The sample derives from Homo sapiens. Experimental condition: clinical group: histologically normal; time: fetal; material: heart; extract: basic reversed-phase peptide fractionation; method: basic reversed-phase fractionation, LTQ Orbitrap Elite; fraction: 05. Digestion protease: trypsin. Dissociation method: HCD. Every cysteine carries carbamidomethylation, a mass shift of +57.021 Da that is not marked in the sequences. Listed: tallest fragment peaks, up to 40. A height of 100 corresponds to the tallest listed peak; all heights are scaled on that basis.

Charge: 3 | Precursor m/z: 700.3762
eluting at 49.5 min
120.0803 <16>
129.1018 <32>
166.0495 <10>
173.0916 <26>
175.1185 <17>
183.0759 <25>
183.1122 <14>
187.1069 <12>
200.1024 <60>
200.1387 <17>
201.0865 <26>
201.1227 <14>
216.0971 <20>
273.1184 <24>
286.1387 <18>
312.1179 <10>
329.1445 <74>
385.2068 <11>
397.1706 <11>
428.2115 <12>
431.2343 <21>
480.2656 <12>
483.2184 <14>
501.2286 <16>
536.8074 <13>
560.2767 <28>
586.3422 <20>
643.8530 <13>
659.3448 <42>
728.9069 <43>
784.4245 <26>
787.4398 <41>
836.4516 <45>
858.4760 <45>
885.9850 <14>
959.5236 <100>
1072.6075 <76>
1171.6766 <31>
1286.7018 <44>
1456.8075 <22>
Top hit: AQQ[+0.9840]VSQGLDVLTAKVENAAR (90%); or AQ[+0.9840]QVSQGLDVLTAKVENAAR (5%)
The doubt is over which residue is modified.
PTMs: deamidation on Q3; Chemical formula: C88H151N27O32; Monoisotopic mass: 2098.1018 Da; Error: +2.3 ppm; Matched intensity: 86%; Backbone bonds with an ion: 14 of 19; Order not fixed by the main ion series: A1-Q2, S5-Q6, G7-L8, N17-A19
Marked peaks (first sequence): TA internal at 173.0916 | y1 at 175.1185 | b2-17 at 183.0759 | VS internal at 187.1069 | b2 at 200.1024 | AK internal at 200.1387 | SQ internal at 216.0971 | SQG internal at 273.1184 | GLD internal at 286.1387 | b3-17 at 312.1179 | b3 at 329.1445 | GLDV internal at 385.2068 | b4 at 428.2115 | y4 at 431.2343 | y9^2 at 480.2656 | y10^2 at 536.8074 | y5 at 560.2767 | y11^2 at 586.3422 | y12^2 at 643.8530 | y6 at 659.3448 | y14^2 at 728.9069 | y15-17^2 at 784.4245 | y7 at 787.4398 | y16^2 at 836.4516 | y8 at 858.4760 | y17^2 at 885.9850 | y9 at 959.5236 | y10 at 1072.6075 | y11 at 1171.6766 | y12 at 1286.7018 | y14 at 1456.8075